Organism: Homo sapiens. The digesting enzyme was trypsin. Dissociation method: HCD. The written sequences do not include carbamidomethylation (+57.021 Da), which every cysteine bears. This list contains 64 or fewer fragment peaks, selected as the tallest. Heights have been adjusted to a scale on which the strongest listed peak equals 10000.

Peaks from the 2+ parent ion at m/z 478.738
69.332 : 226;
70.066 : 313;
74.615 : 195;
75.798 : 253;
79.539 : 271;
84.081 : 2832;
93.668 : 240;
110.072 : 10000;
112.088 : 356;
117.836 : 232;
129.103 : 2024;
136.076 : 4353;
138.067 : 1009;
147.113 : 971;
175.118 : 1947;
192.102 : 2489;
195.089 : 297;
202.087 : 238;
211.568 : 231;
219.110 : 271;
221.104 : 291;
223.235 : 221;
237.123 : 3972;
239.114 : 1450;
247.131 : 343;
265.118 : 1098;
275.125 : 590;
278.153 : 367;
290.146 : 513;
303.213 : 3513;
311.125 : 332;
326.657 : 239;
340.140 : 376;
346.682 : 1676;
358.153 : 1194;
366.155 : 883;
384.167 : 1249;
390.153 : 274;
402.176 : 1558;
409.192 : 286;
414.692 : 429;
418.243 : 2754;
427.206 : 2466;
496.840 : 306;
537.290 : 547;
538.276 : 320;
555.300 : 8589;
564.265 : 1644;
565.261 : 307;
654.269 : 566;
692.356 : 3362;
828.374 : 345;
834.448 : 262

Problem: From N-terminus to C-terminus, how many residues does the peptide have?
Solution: 7 residues long.

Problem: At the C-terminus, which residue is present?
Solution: Lysine [K].

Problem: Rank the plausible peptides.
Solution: YTHHDRK
Estimated confidence: 98%

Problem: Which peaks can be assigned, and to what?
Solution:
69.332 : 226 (unknown);
70.066 : 313 (unknown);
74.615 : 195 (unknown);
75.798 : 253 (unknown);
79.539 : 271 (unknown);
84.081 : 2832 (imm. K-NH3);
93.668 : 240 (unknown);
110.072 : 10000 (imm. H);
112.088 : 356 (imm. R-NH3);
117.836 : 232 (unknown);
129.103 : 2024 (y1-H2O);
136.076 : 4353 (imm. Y);
138.067 : 1009 (unknown);
147.113 : 971 (y1);
175.118 : 1947 (unknown);
192.102 : 2489 (unknown);
195.089 : 297 (unknown);
202.087 : 238 (unknown);
211.568 : 231 (unknown);
219.110 : 271 (unknown);
221.104 : 291 (int. TH-H2O);
223.235 : 221 (unknown);
237.123 : 3972 (a2);
239.114 : 1450 (int. TH);
247.131 : 343 (int. HH-CO);
265.118 : 1098 (b2);
275.125 : 590 (int. HH);
278.153 : 367 (y4^2);
290.146 : 513 (unknown);
303.213 : 3513 (y2);
311.125 : 332 (unknown);
326.657 : 239 (unknown);
340.140 : 376 (unknown);
346.682 : 1676 (y5^2);
358.153 : 1194 (unknown);
366.155 : 883 (unknown);
384.167 : 1249 (b3-H2O);
390.153 : 274 (int. HHD);
402.176 : 1558 (b3);
409.192 : 286 (int. HDR);
414.692 : 429 (unknown);
418.243 : 2754 (y3);
427.206 : 2466 (unknown);
496.840 : 306 (unknown);
537.290 : 547 (y4-H2O);
538.276 : 320 (y4-NH3);
555.300 : 8589 (y4);
564.265 : 1644 (unknown);
565.261 : 307 (unknown);
654.269 : 566 (b5);
692.356 : 3362 (y5);
828.374 : 345 (unknown);
834.448 : 262 (unknown)

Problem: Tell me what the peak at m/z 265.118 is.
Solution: The ion b2 accounts for m/z 265.118: the first 2 residues (YT), charge 1+.

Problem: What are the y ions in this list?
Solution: y1, y2, y3, y4 and y5.

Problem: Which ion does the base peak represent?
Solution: The identity of the m/z 110.072 peak is imm. H: the immonium ion of histidine.